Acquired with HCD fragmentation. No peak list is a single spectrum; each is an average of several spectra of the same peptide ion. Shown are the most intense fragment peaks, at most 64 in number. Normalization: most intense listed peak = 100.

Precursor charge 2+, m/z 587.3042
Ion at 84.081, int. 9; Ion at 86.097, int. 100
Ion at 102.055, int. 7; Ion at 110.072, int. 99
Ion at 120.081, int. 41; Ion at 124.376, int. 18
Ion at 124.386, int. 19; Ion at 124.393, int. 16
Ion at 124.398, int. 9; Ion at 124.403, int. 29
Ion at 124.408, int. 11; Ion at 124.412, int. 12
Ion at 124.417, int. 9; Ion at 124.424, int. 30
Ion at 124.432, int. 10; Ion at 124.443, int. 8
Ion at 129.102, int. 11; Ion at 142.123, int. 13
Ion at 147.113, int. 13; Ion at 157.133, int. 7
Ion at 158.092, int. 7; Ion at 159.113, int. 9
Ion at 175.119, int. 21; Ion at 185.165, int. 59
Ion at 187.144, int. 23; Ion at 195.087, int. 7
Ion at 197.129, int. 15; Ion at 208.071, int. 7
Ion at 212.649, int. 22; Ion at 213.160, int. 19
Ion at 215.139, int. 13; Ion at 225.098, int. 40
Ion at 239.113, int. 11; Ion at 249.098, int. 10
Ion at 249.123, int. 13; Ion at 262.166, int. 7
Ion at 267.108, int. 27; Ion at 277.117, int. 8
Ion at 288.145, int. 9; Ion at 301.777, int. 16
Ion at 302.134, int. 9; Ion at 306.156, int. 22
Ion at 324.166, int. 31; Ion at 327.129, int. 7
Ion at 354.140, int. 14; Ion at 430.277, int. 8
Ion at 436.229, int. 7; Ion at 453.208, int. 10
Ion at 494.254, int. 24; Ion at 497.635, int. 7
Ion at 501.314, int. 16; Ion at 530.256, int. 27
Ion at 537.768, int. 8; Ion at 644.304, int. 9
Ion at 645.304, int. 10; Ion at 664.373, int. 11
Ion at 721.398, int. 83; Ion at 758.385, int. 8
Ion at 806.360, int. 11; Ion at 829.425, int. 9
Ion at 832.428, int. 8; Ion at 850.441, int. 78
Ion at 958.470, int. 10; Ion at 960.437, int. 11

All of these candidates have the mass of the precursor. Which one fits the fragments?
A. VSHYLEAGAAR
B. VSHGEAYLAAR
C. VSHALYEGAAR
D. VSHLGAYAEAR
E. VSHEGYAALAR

Answer: E
Counting the matched b and y ions gives 5 for A, 7 for B, 5 for C, 5 for D and 10 for E.

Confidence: confident, 99%
What each peak is: 175.119 (y1), 430.277 (y4), 501.314 (y5), 664.373 (y6), 721.398 (y7), 850.441 (y8), 494.254 (y9++), 537.768 (y10++), 324.166 (b3), 453.208 (b4), 158.092 (y1-NH3), 832.428 (y8-H2O), 306.156 (b3-H2O), 159.113 (a2), 225.098 (int(SH)), 239.113 (int(HE-CO)), 249.098 (int(HE-H2O)), 267.108 (int(HE)), 354.140 (int(SHE)), 86.097 (imm. L/I), 102.055 (imm. E), 110.072 (imm. H)